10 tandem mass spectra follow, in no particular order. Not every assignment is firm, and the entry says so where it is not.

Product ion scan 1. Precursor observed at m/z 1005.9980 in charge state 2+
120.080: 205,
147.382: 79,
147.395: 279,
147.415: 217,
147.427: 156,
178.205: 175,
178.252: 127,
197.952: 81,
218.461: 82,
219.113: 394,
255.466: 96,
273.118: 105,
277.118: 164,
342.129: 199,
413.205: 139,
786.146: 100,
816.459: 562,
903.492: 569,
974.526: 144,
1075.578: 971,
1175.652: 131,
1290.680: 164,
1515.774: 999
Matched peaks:
m/z 816.459: y8+
m/z 903.492: y9+
m/z 974.526: y10+
m/z 1075.578: y11+
m/z 1515.774: y15+
m/z 219.113: b2+
m/z 277.118: int FE
m/z 342.129: int PED
m/z 120.080: imm(F)
Candidate peptides:
1) FAFEPEDVTASPLSVSSAR as its M+1 isotope (prob. 0.90)
Matched intensity: 69% | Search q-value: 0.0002 | Protein's organism: Trichoplusia ni

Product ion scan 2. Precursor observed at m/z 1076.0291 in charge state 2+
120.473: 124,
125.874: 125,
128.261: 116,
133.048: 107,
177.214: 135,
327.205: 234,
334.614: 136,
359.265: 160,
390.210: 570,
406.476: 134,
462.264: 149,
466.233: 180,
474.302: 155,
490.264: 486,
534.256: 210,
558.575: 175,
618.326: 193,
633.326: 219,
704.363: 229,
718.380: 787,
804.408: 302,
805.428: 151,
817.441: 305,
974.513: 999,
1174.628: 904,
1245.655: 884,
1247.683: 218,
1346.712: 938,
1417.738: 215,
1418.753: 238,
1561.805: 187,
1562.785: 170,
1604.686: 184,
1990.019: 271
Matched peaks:
m/z 390.210: y4+
m/z 618.326: y6+
m/z 804.408: y7+
m/z 974.513: y9+
m/z 1174.628: y11+
m/z 1245.655: y12+
m/z 1346.712: y13+
m/z 1417.738: y14+
m/z 1561.805: y16+
m/z 1418.753: y14+ iso1
Candidate peptides:
1) VASEDSGSATATVGLWIDAGSR as its M+1 isotope (prob. 0.90)
Matched intensity: 51% | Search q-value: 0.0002 | Protein's organism: Trichoplusia ni

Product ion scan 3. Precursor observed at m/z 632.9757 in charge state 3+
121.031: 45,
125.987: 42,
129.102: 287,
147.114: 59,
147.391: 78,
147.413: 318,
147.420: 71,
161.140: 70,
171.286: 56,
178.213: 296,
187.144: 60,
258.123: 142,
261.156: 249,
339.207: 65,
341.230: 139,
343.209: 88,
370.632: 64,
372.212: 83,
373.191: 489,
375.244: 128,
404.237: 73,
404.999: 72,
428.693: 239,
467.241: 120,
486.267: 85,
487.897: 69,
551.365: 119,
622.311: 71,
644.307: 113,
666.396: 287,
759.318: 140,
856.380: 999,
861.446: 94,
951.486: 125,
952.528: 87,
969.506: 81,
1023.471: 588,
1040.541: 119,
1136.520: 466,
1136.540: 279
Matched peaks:
m/z 343.209: y3+
m/z 644.307: y6+
m/z 759.318: y7+
m/z 856.380: y8+
m/z 428.693: y8++
m/z 341.230: b3+
m/z 551.365: b5+
m/z 666.396: b6+
m/z 969.506: b9+
m/z 1040.541: b10+
m/z 951.486: b9-H2O+
Candidate peptides:
1) RALPLDTDSAPDDADAPR as its M+1 isotope (prob. 0.90)
Matched intensity: 35% | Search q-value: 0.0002 | Protein's organism: Trichoplusia ni

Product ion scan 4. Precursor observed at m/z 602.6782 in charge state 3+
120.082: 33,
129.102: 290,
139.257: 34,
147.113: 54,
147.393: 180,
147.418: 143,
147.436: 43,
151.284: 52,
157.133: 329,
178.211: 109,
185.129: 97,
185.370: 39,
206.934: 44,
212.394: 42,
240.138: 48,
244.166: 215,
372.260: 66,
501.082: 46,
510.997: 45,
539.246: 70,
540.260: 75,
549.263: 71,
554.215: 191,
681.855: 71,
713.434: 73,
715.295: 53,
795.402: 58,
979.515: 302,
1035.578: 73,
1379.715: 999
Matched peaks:
m/z 147.113: y1+
m/z 244.166: y2+
m/z 372.260: y3+
m/z 713.434: y6+
m/z 1379.715: y12+
m/z 185.129: b2+
m/z 979.515: b9+
m/z 129.102: y1-H2O+
m/z 681.855: y12-NH3++
m/z 157.133: a2+
Candidate peptides:
1) ALIKPPDEDLNVQKPK as its M+1 isotope (prob. 0.90)
Matched intensity: 63% | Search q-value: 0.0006 | Protein's organism: Trichoplusia ni

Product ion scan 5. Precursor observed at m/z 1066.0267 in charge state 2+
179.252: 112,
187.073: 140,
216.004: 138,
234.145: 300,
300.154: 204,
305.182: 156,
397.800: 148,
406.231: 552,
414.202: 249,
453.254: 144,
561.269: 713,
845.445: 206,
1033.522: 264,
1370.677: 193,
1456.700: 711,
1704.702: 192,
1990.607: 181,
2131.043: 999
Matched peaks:
m/z 234.145: y2+
m/z 305.182: y3+
m/z 406.231: y4+
m/z 845.445: y8+
m/z 1033.522: y10+
m/z 1456.700: y14+
m/z 187.073: b2+
m/z 300.154: b3+
m/z 414.202: b4+
m/z 561.269: b5+
Candidate peptides:
1) DAINFISAHQTSPNEVTASK as its M+1 isotope (prob. 0.99)
Matched intensity: 62% | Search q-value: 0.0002

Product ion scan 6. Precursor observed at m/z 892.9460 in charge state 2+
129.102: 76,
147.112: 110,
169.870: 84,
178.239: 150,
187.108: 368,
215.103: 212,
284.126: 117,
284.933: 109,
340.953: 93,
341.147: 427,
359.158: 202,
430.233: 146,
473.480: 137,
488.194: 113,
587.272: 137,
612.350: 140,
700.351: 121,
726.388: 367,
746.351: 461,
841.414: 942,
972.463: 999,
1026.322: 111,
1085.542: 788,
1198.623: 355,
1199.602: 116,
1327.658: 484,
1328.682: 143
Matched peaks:
m/z 147.112: y1+
m/z 612.350: y5+
m/z 726.388: y6+
m/z 841.414: y7+
m/z 972.463: y8+
m/z 1085.542: y9+
m/z 1198.623: y10+
m/z 1327.658: y11+
m/z 215.103: b2+
m/z 359.158: b4+
m/z 587.272: b6+
m/z 700.351: b7+
m/z 129.102: y1-H2O+
m/z 284.126: b3-H2O+
m/z 341.147: b4-H2O+
m/z 187.108: a2+
Candidate peptides:
1) DVSGVELLMN(+0.98)NHQSLK (prob. 0.85)
2) DVSGVELLMNN(+0.98)HQSLK (prob. 0.10)
Matched intensity: 78% | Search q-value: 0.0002

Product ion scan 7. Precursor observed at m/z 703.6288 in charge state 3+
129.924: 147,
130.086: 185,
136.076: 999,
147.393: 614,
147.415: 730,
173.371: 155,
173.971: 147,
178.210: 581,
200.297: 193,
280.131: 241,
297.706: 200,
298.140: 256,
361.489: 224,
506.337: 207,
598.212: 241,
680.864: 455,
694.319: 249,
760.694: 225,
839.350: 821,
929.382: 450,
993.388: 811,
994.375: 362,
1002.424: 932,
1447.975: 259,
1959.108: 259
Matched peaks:
m/z 993.388: y8+
m/z 598.212: b5+
m/z 839.350: b7+
m/z 1002.424: b8+
m/z 130.086: y1-NH3+
m/z 929.382: y8-CH4SO+
m/z 136.076: imm(Y)
Candidate peptides:
1) DDEHTIQYLSDM(+15.99)DNMHK as its M+1 isotope (prob. 0.50)
2) DDEHTIQYLSDMDNM(+15.99)HK as its M+1 isotope (prob. 0.40)

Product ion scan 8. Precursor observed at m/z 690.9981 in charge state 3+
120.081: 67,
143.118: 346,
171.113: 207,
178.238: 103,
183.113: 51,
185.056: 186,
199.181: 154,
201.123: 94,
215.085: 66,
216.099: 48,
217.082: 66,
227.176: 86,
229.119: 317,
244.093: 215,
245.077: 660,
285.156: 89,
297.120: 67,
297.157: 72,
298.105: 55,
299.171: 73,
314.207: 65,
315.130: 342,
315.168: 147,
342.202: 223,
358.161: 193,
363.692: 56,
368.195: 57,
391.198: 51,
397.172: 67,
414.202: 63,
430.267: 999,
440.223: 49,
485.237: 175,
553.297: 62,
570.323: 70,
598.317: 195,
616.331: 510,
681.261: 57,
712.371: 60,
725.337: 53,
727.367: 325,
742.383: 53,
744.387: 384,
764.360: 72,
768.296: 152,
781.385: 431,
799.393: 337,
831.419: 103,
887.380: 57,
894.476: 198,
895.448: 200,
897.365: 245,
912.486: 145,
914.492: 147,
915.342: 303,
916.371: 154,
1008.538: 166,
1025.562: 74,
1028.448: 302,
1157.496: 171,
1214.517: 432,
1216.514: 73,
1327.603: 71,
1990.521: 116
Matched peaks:
m/z 430.267: y4+
m/z 616.331: y6+
m/z 744.387: y7+
m/z 914.492: y9+
m/z 681.261: b6+
m/z 768.296: b7+
m/z 1028.448: b9+
m/z 1157.496: b10+
m/z 1214.517: b11+
m/z 1327.603: b12+
m/z 598.317: y6-H2O+
m/z 727.367: y7-NH3+
m/z 363.692: y7-H2O++
m/z 897.365: b8-H2O+
m/z 215.085: a2+
m/z 299.171: int GLQ
m/z 315.130: int QAD
m/z 120.081: imm(F)
Candidate peptides:
1) C(+39.99)VETAHSFLEGLQADPSVK (prob. 0.35)

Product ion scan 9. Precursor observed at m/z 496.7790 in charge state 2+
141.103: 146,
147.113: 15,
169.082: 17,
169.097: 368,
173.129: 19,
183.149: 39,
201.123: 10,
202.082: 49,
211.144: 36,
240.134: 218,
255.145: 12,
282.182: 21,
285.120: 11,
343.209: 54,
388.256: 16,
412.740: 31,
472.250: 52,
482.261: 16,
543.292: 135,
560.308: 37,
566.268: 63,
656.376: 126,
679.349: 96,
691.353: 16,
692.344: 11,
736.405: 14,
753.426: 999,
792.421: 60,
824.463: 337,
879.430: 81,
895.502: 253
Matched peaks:
m/z 343.209: y3+
m/z 472.250: y4+
m/z 543.292: y5+
m/z 656.376: y6+
m/z 753.426: y7+
m/z 824.463: y8+
m/z 895.502: y9+
m/z 169.097: b2+
m/z 240.134: b3+
m/z 255.145: y2-NH3+
m/z 736.405: y7-NH3+
m/z 141.103: a2+
m/z 183.149: int PL-CO
m/z 211.144: int PL
m/z 282.182: int APL
m/z 482.261: int PLAEA
Candidate peptides:
1) PAAPLAEAPR (prob. 0.99)
Matched intensity: 84% | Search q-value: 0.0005 | Protein's organism: Trichoplusia ni

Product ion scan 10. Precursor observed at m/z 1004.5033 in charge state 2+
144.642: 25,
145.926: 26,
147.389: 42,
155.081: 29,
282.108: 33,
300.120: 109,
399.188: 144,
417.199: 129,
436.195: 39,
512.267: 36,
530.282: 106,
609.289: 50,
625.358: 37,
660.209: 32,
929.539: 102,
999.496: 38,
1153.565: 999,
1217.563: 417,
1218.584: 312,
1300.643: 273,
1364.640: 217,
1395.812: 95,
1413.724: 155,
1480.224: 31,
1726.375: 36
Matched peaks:
m/z 436.195: y4+
m/z 1217.563: y12+
m/z 609.289: y12++
m/z 1364.640: y13+
m/z 417.199: b4+
m/z 530.282: b5+
m/z 999.496: y10-CH4SO+
m/z 1153.565: y12-CH4SO+
m/z 1300.643: y13-CH4SO+
m/z 1413.724: y14-CH4SO+
m/z 300.120: b3-H2O+
m/z 399.188: b4-H2O+
m/z 512.267: b5-H2O+
m/z 625.358: b6-H2O+
Candidate peptides:
1) DTTVLLFPGQGSQQVGM(+15.99)GR as its M+1 isotope (prob. 0.85)
2) DTTVLLFP(+15.99)GQGSQQVGMGR as its M+1 isotope (prob. 0.05)
Matched intensity: 78% | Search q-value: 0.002 | Protein's organism: Trichoplusia ni

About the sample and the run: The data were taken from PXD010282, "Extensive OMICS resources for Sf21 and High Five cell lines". The study's record names Spodoptera frugiperda and Trichoplusia ni. Enzyme used for proteolysis: trypsin. These are deconvoluted peaks, so an ion of higher charge, the precursor included, can appear at its 1+ m/z.